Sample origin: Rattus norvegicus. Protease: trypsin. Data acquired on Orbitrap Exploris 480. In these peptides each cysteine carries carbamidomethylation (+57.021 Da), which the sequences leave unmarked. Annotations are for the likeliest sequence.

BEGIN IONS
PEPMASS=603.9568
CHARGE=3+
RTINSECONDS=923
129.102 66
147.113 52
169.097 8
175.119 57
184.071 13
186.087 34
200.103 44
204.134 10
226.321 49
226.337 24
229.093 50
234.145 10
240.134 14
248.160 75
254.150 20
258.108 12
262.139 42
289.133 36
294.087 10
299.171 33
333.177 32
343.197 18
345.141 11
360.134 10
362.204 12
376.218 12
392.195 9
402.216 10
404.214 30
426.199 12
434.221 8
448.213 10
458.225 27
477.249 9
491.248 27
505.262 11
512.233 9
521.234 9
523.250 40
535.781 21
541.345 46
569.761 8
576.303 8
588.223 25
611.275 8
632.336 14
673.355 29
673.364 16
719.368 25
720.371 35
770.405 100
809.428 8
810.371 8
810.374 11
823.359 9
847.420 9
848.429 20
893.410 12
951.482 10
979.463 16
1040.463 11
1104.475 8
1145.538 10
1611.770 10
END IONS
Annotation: 147.113 = y1 +K; 248.160 = y2 +T; 434.221 = y4 +AD; 505.262 = y5 +A; 576.303 = y6 +A; 673.355 = y7 +P; 770.405 = y8 +P; 200.103 = b2 +AQ; 810.374 = b7; 1040.463 = b9 +TE; 129.102 = y1-H2O; 893.410 = b8-H2O; 240.134 = internal-PAA; 258.108 = internal-AAD; 426.199 = internal-PAAAD; 523.250 = internal-PPAAAD
Peptide: AQEKSEHTEPPAAADTK, secure
Calculated monoisotopic mass: 1808.8541 Da
Bonds covered: 9 of 16
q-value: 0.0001
From protein: Na(+)/H(+) exchange regulatory cofactor NHE-RF1 (Nherf1, Q9JJ19)
Protein positions: 113-129
Species: Rattus norvegicus
Observed mass: 1808.849 Da
Residues whose order the peaks leave open: A1-Q2, E3-H7, T8-E9, A14-D15
Apparently also in the isolation window: NNMQSGVNNTK (2+, m/z 603.78): 229.093 = b2; 360.134 = b3; 362.204 = y3; 632.336 = y6; 719.368 = y7